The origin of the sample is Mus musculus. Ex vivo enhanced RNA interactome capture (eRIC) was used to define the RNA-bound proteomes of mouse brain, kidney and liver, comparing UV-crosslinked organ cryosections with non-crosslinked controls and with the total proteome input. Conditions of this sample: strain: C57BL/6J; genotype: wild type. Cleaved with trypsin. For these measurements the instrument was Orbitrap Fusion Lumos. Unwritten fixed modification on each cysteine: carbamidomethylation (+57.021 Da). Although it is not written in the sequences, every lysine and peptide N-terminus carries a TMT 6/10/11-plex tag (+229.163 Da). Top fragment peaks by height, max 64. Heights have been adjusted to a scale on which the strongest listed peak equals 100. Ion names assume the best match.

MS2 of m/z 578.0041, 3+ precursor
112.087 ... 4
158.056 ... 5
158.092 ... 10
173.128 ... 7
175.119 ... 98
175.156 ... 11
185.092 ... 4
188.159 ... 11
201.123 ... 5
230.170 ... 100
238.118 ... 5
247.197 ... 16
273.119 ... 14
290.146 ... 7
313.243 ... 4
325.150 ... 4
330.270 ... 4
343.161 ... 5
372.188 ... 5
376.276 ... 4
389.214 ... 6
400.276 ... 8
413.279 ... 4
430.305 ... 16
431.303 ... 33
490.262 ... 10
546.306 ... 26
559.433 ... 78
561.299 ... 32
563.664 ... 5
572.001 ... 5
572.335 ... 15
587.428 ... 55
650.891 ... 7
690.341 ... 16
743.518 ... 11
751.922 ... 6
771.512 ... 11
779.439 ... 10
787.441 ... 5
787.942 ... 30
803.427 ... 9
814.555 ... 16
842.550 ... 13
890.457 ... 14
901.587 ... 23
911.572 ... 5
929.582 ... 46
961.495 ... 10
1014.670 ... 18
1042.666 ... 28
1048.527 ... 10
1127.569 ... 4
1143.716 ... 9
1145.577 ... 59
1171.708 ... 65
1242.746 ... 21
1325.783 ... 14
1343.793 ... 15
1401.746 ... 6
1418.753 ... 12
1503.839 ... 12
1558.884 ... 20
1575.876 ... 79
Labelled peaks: immonium R-17 (112.09), y_1-17 (158.09), internal SL-28 (173.13), y_1 (175.12), internal PS (185.09), internal SL (201.12), cleaved tag (230.17), y_2-17 (273.12), y_2 (290.15), internal PSAS (343.16), y_3-17 (372.19), y_3 (389.21), y_4 (490.26), a_1 (559.43), y_5 (561.30), precursor-18^3+ (572.00), precursor-17^3+ (572.34), b_1 (587.43), y_6 (690.34), a_3 (743.52), b_3 (771.51), y_7 (803.43), a_4 (814.56), b_4 (842.55), y_8 (890.46), a_5 (901.59), b_5-18 (911.57), b_5 (929.58), y_9 (961.50), a_6 (1014.67), b_6 (1042.67), y_10 (1048.53), y_11-18 (1127.57), a_7 (1143.72), y_11 (1145.58), b_7 (1171.71), b_8 (1242.75), b_9-18 (1325.78), b_9 (1343.79)
Ranked matches:
  KPSASLEATVDR (99%)
Modified residues: only the fixed ones; Matched intensity: 72%; Cleavages seen: 11 of 11; Source protein: Small ribosomal subunit protein mS31 (Mrps31, Q61733); Residues: 113-124; Taxon: Mus musculus; Observed mass: 1730.990 Da; Order taken from the database: none